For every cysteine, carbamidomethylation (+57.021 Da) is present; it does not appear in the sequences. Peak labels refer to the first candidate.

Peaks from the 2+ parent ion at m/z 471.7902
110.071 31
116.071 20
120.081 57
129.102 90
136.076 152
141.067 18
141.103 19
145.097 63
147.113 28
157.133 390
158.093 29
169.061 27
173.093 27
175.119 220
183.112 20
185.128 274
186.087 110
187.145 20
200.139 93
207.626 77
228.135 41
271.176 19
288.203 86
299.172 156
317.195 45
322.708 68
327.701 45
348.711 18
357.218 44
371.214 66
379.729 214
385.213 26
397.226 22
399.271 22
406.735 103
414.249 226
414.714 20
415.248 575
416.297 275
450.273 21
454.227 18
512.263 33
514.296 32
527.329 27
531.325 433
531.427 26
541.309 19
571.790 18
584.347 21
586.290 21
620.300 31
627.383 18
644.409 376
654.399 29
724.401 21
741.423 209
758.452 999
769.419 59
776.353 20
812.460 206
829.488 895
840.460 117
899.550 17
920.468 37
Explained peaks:
y6 758.452
y7 829.488
y7++ 415.248
y4 531.325
a2 157.133
y5 644.409
y3 416.297
b2 185.128
y1 175.119
y6++ 379.729
y6-NH3 741.423
y7-NH3 812.460
b3 299.172
AN internal 186.087
y7-NH3++ 406.735
NL-CO internal 200.139
y2 288.203
y5++ 322.708
y6-NH3++ 371.214
NL internal 228.135
y4-NH3 514.296
y1-NH3 158.093
y3-NH3 399.271
a3 271.176
y5-NH3 627.383
Assignment: IANLDKLR (0.99)
PTMs: none
Precursor mass error: +0.0 ppm
Intensity explained: 78%
Backbone bonds with an ion: 7 of 7
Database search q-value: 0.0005
From protein: Succinate dehydrogenase [ubiquinone] flavoprotein subunit, mitochondrial (SDH1, Q00711)
Residues: 486-493
Taxon: Saccharomyces cerevisiae
Termini: one end was not made by the enzyme
Residues the ladder does not order: none

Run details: Taxon: Saccharomyces cerevisiae. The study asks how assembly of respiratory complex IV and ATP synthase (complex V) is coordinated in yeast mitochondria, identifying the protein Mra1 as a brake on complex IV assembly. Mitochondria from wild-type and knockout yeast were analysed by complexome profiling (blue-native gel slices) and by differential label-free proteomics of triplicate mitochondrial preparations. Enzyme used for proteolysis: trypsin. Run on Orbitrap Exploris 480.